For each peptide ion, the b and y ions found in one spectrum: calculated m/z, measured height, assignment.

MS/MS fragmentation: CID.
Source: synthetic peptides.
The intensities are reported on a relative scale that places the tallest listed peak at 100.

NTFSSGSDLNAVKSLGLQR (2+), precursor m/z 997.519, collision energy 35
303.18:2 <y2>
363.17:4 <b3>
416.26:6 <y3>
450.20:3 <b4>
473.28:31 <y4>
486.30:1 <y9^2>
537.23:1 <b5>
543.32:1 <y10^2>
586.37:22 <y5>
594.25:2 <b6>
599.87:8 <y11^2>
657.38:3 <y12^2>
661.32:2 <b13^2>
673.40:100 <y6>
681.28:2 <b7>
700.90:4 <y13^2>
704.84:1 <b14^2>
729.41:12 <y14^2>
761.38:3 <b15^2>
772.92:21 <y15^2>
789.89:1 <b16^2>
796.31:14 <b8>
801.49:95 <y7>
816.44:23 <y16^2>
846.43:3 <b17^2>
889.97:59 <y17^2>
900.56:43 <y8>
909.39:6 <b9>
910.46:2 <b18^2>
940.50:12 <y18^2>
971.60:41 <y9>
1023.44:4 <b10>
1085.64:50 <y10>
1094.47:11 <b11>
1193.54:15 <b12>
1198.73:85 <y11>
1313.75:22 <y12>
1321.64:4 <b13>
1400.79:12 <y13>
1408.67:9 <b14>
1457.81:27 <y14>
1521.75:13 <b15>
1544.84:22 <y15>
1578.78:3 <b16>
1631.87:18 <y16>
1691.86:2 <b17>
1778.94:3 <y17>
1819.92:6 <b18>
1879.99:1 <y18>

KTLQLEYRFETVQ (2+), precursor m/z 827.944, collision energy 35
230.15:1 <b2>
246.14:1 <y2>
343.23:2 <b3>
347.19:1 <y3>
357.21:1 <b6^2>
390.21:1 <y6^2>
471.29:2 <b4>
476.24:1 <y4>
516.80:1 <b8^2>
536.26:1 <y8^2>
584.38:5 <b5>
590.33:1 <b9^2>
623.30:2 <y5>
654.85:10 <b10^2>
656.83:1 <y10^2>
705.37:26 <b11^2>
713.37:9 <y11^2>
713.42:9 <b6>
754.91:100 <b12^2>
763.90:5 <y12^2>
779.40:10 <y6>
876.48:4 <b7>
942.47:27 <y7>
1032.58:8 <b8>
1071.51:23 <y8>
1179.65:3 <b9>
1184.59:18 <y9>
1308.69:12 <b10>
1312.65:8 <y10>
1409.74:4 <b11>
1425.74:10 <y11>
1508.81:12 <b12>
1526.78:11 <y12>

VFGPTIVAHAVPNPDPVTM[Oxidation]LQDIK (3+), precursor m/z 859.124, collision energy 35
247.14:1 <b2>
260.20:1 <y2>
304.17:1 <b3>
308.69:1 <y5^2>
375.22:1 <y3>
382.20:1 <y6^2>
401.22:2 <b4>
432.73:1 <y7^2>
461.76:1 <b9^2>
482.26:1 <y8^2>
497.28:2 <b10^2>
502.27:1 <b5>
503.28:1 <y4>
530.79:14 <y9^2>
546.81:2 <b11^2>
588.30:1 <y10^2>
595.34:2 <b12^2>
615.35:1 <b6>
616.37:1 <y5>
636.83:20 <y11^2>
652.36:4 <b13^2>
714.42:1 <b7>
742.38:100 <y13^2>
758.40:19 <b15^2>
763.40:2 <y6>
785.46:1 <b8>
791.91:2 <y14^2>
806.93:2 <b16^2>
827.43:4 <y15^2>
864.45:2 <y7>
895.96:2 <y16^2>
906.99:1 <b18^2>
922.51:2 <b9>
931.48:1 <y17^2>
963.52:2 <y8>
981.01:6 <y18^2>
993.55:3 <b10>
1037.05:2 <b20^2>
1037.55:2 <y19^2>
1060.57:25 <y9>
1092.62:55 <b11>
1101.07:2 <b21^2>
1136.60:4 <y21^2>
1158.59:2 <b22^2>
1165.11:19 <y22^2>
1175.60:2 <y10>
1189.67:1 <b12>
1215.13:3 <b23^2>
1238.65:1 <y23^2>
1272.65:6 <y11>
1303.72:6 <b13>
1386.69:1 <y12>
1400.77:1 <b14>
1483.75:3 <y13>
1515.80:3 <b15>
1582.81:1 <y14>
1653.85:1 <y15>
1711.92:1 <b17>

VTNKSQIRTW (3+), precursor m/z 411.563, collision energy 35
201.12:8 <b2>
205.10:1 <y1>
222.13:1 <b4^2>
288.17:1 <y4^2>
306.14:1 <y2>
315.17:1 <b3>
329.68:1 <b6^2>
352.20:1 <y5^2>
443.26:1 <b4>
459.76:2 <y7^2>
462.25:2 <y3>
464.27:1 <b8^2>
514.80:2 <b9^2>
516.78:100 <y8^2>
530.29:1 <b5>
567.31:94 <y9^2>
575.33:3 <y4>
658.35:1 <b6>
703.39:1 <y5>
771.44:1 <b7>
790.42:1 <y6>
918.52:1 <y7>

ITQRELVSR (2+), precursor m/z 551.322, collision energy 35
175.12:41 <y1>
215.14:11 <b2>
250.15:3 <b4^2>
262.15:35 <y2>
302.18:1 <y5^2>
314.67:1 <b5^2>
343.20:4 <b3>
361.22:32 <y3>
371.22:4 <b6^2>
380.23:18 <y6^2>
444.26:28 <y7^2>
464.27:4 <b8^2>
474.30:100 <y4>
494.78:36 <y8^2>
499.30:34 <b4>
603.35:84 <y5>
628.34:57 <b5>
741.43:39 <b6>
759.45:6 <y6>
840.49:86 <b7>
887.51:2 <y7>
927.53:66 <b8>
988.55:1 <y8>

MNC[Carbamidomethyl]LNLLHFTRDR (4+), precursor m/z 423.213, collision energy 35
175.12:2 <y1>
183.10:1 <y4^3>
223.63:1 <y3^2>
232.13:1 <y5^3>
246.09:8 <b2>
274.15:1 <y4^2>
277.81:3 <y6^3>
290.15:1 <y2>
315.51:3 <y7^3>
347.69:3 <y5^2>
353.20:4 <y8^3>
391.22:8 <y9^3>
406.12:4 <b3>
416.21:20 <y6^2>
428.91:4 <y10^3>
446.25:1 <y3>
472.76:14 <y7^2>
482.25:75 <y11^3>
519.21:1 <b4>
520.27:100 <y12^3>
529.30:9 <y8^2>
547.29:1 <y4>
572.28:1 <b9^2>
586.32:17 <y9^2>
622.80:1 <b10^2>
633.25:4 <b5>
642.86:17 <y10^2>
694.36:1 <y5>
700.85:1 <b11^2>
722.88:2 <y11^2>
746.33:3 <b6>
831.42:1 <y6>
859.42:1 <b7>

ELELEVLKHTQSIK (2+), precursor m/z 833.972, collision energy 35
243.13:3 <b2>
260.20:1 <y2>
347.23:6 <y3>
372.18:10 <b3>
421.25:2 <y7^2>
475.29:5 <y4>
485.26:5 <b4>
527.32:3 <y9^2>
546.31:3 <b9^2>
576.34:18 <y5>
591.85:4 <y10^2>
614.30:12 <b5>
648.39:23 <y11^2>
660.86:5 <b11^2>
704.38:8 <b12^2>
712.91:14 <y12^2>
713.37:100 <b6>
713.39:100 <y6>
760.92:25 <b13^2>
826.46:74 <b7>
841.49:19 <y7>
954.55:37 <b8>
954.57:37 <y8>
1053.64:22 <y9>
1091.61:11 <b9>
1182.68:17 <y10>
1192.66:5 <b10>
1295.77:3 <y11>
1320.72:7 <b11>
1407.75:2 <b12>
1424.81:3 <y12>
1520.83:1 <b13>

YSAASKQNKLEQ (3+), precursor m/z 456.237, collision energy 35
147.08:3 <y1>
251.10:17 <b2>
259.15:1 <y4^2>
276.12:1 <y2>
316.17:1 <y5^2>
322.14:2 <b3>
380.20:2 <y6^2>
389.20:1 <y3>
393.18:4 <b4>
480.21:1 <b5>
487.77:13 <y8^2>
489.75:1 <b9^2>
517.30:1 <y4>
523.29:53 <y9^2>
546.30:3 <b10^2>
558.80:100 <y10^2>
602.32:66 <y11^2>
608.30:5 <b6>
610.82:13 <b11^2>
631.34:2 <y5>
736.36:1 <b7>
759.40:1 <y6>
850.41:1 <b8>
887.49:1 <y7>
974.53:1 <y8>
978.50:1 <b9>
1091.58:1 <b10>

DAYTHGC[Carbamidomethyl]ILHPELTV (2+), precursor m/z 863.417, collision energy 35
332.22:3 <y3>
350.13:2 <b3>
403.15:1 <b7^2>
451.18:4 <b4>
461.26:1 <y4>
461.27:1 <y8^2>
516.23:1 <b9^2>
541.29:3 <y9^2>
558.31:100 <y5>
569.80:1 <y10^2>
584.76:15 <b10^2>
588.24:15 <b5>
633.29:4 <b11^2>
638.33:20 <y11^2>
645.26:10 <b6>
688.85:31 <y12^2>
695.37:29 <y6>
697.81:86 <b12^2>
754.35:70 <b13^2>
770.38:22 <y13^2>
804.88:91 <b14^2>
805.29:91 <b7>
805.90:54 <y14^2>
808.46:15 <y7>